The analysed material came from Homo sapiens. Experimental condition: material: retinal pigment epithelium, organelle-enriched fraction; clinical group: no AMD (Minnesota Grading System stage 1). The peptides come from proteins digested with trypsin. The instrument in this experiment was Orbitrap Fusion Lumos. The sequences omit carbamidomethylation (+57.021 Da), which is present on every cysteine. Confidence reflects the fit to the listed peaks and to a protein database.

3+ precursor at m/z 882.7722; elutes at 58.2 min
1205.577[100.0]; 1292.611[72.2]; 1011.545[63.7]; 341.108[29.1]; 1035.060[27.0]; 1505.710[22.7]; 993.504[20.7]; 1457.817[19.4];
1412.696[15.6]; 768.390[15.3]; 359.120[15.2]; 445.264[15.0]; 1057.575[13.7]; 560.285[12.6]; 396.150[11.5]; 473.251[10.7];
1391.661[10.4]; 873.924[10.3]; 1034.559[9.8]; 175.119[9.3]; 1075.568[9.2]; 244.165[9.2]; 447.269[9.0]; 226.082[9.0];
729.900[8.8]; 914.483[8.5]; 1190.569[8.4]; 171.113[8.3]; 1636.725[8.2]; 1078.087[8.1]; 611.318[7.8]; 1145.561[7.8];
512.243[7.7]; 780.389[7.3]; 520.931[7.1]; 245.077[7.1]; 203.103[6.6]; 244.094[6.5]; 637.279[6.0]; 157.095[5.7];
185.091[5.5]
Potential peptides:
1. IMQIHSRKM(ox)NVSPDVNYEELAR | tentative, 50%
2. IM(ox)QIHSRKMNVSPDVNYEELAR | doubtful, 35%
Same sequence; the site is what is uncertain.
Taxon: Homo sapiens
Measured neutral mass: 2645.295 Da
Fragment matches, assuming the first: 175.119 is y1 | 780.389 is y6 | 993.504 is y8 | 1205.577 is y10 | 1292.611 is y11 | 1391.661 is y12 | 1505.710 is y13